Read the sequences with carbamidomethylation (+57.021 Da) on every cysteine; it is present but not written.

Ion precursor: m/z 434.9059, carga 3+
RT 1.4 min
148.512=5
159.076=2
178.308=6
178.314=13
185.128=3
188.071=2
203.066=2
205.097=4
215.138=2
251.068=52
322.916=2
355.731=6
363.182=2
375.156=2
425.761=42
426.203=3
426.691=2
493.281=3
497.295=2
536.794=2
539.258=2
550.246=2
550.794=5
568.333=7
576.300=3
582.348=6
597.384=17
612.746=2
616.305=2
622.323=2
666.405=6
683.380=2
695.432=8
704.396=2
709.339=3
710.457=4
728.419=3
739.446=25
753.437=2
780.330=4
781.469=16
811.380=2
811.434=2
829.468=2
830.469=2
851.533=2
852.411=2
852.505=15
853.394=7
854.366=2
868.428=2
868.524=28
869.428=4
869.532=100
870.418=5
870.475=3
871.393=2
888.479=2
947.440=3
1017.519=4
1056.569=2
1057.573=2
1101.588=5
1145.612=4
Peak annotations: 728.419: z6, 829.468: z7, 493.281: z9^2, 550.794: z10^2, 576.300: c6, 704.396: c7, 888.479: c9, 1017.519: c10, 1145.612: c11, 830.469: z7+H, 1101.588: z10+H
Top hit: VSDGVTKSPEKR - highly likely, 90%
Mods: none
Formula: C54H95N17O20
Calculated monoisotopic mass: 1301.6939 Da
Mass error: +1.5 ppm
Bond coverage: 8 of 11
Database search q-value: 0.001
Protein match: Microtubule-associated protein 2 (MAP2, P11137)
Location: 1527-1538
Taxon: Homo sapiens

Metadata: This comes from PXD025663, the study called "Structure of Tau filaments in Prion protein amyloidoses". The sample comes from Homo sapiens. Sample details: material: frontal cortex; clinical group: Alzheimer disease; extract: sarkosyl-insoluble Tau fraction. Proteins were cut into peptides with trypsin. Spectra from Orbitrap Fusion Lumos, fragmentation method EThcD.